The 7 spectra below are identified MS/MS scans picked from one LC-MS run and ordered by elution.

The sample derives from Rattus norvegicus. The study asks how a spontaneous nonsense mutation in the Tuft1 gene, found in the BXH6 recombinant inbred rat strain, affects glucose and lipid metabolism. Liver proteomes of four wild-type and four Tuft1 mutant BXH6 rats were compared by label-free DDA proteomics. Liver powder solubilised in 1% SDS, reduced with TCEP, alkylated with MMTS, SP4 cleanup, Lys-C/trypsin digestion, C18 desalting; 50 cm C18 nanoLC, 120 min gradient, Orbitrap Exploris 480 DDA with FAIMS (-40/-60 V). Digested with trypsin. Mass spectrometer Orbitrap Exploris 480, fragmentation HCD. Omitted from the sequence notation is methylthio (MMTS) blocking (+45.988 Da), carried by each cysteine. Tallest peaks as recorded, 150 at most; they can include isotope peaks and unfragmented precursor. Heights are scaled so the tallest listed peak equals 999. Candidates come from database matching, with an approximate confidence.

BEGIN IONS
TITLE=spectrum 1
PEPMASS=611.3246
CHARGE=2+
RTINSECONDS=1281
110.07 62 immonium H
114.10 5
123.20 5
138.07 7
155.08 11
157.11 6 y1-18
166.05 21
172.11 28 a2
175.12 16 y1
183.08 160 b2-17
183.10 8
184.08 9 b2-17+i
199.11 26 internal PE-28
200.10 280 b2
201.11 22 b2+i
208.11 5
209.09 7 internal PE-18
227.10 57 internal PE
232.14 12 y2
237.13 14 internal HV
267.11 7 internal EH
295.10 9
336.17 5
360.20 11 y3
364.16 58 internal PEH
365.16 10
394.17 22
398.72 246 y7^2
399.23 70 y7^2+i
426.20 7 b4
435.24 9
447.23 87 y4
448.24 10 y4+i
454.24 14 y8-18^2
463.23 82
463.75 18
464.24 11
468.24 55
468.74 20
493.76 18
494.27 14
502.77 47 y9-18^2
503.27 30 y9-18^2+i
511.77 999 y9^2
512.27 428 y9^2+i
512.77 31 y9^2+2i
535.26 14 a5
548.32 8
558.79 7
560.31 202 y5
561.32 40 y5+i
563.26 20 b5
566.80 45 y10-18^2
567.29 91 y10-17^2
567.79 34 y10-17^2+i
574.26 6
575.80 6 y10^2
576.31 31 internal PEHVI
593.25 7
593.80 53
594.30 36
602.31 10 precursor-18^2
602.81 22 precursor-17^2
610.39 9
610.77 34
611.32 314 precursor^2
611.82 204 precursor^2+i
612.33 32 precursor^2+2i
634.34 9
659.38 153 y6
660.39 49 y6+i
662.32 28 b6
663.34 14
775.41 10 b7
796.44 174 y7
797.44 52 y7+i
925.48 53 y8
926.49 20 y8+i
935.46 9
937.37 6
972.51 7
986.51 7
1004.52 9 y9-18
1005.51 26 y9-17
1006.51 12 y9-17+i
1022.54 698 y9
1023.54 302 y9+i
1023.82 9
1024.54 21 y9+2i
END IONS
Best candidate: AQPEHVISQGR
Chance of being right: 99%

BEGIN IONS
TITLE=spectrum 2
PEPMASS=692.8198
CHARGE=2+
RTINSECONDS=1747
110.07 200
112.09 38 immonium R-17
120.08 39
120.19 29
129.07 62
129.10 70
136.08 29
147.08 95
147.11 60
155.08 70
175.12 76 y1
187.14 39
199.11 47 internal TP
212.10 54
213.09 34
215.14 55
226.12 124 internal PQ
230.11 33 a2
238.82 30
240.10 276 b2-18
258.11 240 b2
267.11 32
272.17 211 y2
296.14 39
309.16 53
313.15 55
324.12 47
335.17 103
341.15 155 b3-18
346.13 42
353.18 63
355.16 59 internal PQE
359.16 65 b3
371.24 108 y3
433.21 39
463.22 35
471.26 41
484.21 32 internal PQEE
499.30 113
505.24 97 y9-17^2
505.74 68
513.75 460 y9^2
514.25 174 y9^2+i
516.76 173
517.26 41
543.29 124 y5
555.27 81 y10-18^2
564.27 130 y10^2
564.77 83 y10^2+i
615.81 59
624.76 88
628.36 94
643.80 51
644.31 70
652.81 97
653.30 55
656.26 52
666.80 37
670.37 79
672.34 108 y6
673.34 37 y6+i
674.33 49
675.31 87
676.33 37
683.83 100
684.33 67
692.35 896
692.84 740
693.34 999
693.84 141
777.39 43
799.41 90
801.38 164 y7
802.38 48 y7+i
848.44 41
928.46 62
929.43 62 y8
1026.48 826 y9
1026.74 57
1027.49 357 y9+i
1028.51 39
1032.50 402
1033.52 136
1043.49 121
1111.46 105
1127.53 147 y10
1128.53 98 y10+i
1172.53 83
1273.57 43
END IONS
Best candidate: EQTPQEEGDVPR
Chance of being right: 99%

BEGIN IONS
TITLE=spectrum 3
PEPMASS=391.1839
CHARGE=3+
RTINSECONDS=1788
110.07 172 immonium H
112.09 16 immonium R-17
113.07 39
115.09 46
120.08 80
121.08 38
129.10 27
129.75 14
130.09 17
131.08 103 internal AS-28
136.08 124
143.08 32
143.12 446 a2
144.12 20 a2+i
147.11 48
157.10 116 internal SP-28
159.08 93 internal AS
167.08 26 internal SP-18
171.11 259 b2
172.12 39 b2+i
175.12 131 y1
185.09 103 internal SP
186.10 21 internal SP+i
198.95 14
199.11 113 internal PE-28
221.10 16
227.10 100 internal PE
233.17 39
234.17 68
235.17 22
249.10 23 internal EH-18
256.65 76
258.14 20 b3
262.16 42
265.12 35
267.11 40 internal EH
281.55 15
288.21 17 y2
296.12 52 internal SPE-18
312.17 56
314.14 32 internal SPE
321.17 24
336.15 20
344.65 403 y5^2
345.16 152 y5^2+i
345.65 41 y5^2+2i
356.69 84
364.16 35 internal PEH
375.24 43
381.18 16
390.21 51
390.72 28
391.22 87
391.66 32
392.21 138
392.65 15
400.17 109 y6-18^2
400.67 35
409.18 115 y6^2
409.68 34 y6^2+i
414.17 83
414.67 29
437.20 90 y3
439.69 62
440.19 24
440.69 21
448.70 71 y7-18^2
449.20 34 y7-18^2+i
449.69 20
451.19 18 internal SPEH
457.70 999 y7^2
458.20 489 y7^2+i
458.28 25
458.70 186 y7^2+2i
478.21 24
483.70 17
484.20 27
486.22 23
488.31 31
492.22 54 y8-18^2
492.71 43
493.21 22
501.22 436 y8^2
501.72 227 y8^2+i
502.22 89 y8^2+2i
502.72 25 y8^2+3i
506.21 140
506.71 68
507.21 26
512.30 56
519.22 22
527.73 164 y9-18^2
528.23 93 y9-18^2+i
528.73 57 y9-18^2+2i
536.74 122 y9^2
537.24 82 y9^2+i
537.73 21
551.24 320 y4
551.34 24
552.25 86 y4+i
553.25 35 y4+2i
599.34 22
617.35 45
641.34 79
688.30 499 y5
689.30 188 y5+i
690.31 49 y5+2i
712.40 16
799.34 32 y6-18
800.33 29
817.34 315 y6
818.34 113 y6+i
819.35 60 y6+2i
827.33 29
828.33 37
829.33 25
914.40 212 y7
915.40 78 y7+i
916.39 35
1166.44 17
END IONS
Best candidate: VASPEHNCLR
Chance of being right: 99%

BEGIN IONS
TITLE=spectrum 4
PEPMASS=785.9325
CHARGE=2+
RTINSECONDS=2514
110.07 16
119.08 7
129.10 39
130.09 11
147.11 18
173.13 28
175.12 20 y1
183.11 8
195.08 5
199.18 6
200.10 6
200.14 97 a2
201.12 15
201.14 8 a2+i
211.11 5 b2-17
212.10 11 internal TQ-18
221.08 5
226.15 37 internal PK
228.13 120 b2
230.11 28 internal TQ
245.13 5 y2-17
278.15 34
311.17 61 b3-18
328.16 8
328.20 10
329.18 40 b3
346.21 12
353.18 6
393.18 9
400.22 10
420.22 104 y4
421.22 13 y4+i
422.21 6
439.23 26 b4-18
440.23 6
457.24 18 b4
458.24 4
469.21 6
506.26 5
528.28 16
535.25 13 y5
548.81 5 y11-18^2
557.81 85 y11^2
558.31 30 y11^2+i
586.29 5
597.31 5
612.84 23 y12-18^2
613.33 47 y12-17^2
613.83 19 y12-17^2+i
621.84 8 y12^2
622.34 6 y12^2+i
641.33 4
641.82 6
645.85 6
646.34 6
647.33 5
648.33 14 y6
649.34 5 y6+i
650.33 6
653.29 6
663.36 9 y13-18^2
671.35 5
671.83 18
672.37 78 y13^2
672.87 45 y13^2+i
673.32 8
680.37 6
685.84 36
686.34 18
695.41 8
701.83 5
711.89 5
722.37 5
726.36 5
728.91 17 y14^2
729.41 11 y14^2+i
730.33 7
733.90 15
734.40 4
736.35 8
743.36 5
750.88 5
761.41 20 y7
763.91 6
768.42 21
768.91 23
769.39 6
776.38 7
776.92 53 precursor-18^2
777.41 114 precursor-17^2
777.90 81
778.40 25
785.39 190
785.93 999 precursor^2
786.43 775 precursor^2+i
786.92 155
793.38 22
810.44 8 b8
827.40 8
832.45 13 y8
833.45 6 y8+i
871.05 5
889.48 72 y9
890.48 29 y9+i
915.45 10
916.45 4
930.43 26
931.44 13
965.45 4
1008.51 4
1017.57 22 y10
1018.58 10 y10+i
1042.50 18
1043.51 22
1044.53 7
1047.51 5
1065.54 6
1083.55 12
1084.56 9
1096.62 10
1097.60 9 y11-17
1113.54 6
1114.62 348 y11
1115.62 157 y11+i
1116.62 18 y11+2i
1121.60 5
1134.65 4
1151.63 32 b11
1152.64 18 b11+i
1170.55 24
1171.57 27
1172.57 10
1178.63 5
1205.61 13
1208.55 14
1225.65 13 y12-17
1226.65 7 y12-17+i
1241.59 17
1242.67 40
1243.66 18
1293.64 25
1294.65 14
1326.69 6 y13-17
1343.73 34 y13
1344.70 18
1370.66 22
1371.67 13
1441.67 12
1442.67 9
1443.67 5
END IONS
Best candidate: NLTQPKGALLDGTSR
Chance of being right: 99%

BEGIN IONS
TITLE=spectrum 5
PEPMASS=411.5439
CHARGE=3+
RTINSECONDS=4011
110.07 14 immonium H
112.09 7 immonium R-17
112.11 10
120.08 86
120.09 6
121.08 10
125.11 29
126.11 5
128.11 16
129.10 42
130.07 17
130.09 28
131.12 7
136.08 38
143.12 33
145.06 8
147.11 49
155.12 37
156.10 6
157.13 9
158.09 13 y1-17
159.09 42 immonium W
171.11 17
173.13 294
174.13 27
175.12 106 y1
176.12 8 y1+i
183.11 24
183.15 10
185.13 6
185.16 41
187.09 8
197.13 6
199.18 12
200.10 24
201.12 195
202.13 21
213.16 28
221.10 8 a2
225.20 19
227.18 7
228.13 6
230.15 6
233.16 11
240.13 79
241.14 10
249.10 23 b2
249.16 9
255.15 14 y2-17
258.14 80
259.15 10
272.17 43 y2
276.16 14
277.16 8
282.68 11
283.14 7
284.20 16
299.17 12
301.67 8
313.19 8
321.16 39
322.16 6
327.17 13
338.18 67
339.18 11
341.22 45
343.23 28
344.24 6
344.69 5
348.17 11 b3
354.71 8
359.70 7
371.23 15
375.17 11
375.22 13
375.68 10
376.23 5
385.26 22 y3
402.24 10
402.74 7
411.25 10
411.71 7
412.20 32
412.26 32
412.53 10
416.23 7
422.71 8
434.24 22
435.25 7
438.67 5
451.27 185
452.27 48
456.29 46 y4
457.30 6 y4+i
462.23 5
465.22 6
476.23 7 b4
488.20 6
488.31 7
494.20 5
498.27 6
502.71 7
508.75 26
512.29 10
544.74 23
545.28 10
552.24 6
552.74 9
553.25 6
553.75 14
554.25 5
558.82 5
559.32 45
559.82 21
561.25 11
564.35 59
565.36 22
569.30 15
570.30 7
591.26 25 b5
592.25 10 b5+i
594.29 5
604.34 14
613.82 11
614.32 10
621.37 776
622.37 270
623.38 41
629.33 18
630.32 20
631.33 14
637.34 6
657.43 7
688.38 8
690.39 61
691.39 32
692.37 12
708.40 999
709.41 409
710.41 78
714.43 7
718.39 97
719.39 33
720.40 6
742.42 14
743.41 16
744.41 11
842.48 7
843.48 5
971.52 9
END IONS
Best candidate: (pyro)-QHVQDWAIPR
Chance of being right: 90%

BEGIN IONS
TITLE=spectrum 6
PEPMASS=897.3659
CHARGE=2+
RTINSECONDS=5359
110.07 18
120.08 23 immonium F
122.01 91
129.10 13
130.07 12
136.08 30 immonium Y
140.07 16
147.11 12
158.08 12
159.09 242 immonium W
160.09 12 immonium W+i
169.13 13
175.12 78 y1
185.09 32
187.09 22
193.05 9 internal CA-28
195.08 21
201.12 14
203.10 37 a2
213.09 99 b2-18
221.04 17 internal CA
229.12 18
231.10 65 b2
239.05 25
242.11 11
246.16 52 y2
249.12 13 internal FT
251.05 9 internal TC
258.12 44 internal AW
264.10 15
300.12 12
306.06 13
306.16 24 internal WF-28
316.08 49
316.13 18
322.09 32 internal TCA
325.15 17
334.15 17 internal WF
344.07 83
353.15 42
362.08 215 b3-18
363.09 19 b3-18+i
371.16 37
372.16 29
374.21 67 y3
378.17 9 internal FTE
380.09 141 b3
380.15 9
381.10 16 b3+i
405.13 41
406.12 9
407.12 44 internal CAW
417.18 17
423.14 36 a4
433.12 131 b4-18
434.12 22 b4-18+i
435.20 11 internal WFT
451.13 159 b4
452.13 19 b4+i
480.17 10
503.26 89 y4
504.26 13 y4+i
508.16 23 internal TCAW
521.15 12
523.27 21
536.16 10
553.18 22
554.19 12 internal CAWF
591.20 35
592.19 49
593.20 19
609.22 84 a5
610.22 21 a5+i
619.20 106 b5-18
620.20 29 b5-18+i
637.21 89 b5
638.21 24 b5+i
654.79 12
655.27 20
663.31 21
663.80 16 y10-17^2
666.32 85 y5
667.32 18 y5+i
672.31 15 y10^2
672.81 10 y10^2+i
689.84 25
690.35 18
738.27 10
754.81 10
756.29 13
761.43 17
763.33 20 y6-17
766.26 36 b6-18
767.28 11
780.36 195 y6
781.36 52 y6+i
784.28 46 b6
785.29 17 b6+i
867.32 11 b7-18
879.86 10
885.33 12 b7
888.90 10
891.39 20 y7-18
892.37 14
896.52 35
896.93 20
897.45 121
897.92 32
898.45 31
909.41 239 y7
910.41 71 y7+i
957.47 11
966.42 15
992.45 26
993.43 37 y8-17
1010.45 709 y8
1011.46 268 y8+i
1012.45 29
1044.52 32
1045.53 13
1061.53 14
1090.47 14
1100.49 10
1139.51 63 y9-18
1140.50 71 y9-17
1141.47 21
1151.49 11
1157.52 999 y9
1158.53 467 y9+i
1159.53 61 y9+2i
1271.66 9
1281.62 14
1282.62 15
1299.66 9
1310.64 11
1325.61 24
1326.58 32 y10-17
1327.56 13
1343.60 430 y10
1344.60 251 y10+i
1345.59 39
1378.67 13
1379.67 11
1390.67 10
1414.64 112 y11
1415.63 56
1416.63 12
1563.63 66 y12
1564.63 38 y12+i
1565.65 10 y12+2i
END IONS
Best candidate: ETCAWFTENYEQAR
Chance of being right: 99%

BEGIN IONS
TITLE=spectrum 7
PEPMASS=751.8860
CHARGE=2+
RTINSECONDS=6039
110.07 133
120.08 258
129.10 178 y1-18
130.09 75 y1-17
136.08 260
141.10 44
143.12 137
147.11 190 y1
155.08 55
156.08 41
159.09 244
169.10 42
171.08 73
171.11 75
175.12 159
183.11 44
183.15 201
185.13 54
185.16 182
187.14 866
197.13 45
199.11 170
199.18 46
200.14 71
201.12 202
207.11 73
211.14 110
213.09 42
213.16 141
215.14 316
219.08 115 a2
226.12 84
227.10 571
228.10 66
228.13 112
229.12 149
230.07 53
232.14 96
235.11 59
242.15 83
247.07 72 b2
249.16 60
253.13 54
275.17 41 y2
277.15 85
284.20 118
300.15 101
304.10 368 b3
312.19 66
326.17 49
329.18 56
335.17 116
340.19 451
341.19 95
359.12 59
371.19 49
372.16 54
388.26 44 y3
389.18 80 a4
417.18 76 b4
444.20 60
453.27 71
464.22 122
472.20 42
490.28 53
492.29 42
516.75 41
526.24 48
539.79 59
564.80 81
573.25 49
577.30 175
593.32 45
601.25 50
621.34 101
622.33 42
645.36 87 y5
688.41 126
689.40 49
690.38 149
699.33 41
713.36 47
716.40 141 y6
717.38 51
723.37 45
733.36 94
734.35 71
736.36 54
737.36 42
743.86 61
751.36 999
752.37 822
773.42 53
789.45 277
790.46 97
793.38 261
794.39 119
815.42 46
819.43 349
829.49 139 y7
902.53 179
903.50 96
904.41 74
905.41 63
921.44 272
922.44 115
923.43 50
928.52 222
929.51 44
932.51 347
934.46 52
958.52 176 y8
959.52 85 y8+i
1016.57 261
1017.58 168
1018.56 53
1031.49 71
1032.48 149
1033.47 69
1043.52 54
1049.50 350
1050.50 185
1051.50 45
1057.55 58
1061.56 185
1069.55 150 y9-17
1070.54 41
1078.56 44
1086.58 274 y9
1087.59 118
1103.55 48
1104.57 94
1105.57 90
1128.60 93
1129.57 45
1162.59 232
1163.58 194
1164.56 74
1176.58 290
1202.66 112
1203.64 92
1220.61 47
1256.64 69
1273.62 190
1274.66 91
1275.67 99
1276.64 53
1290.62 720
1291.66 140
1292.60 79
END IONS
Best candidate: DMGIQELAEQLQK
Chance of being right: 90%
Looks chimeric with: TLNDELEIIEGMK, 2+, precursor 752.89. Ions: 215.14 -> b2, 329.18 -> b3, 335.17 -> y3, 464.22 -> y4, 573.25 -> b5, 577.30 -> y5, 690.38 -> y6, 819.43 -> y7, 932.51 -> y8, 1061.56 -> y9, 1176.58 -> y10, 1290.62 -> y11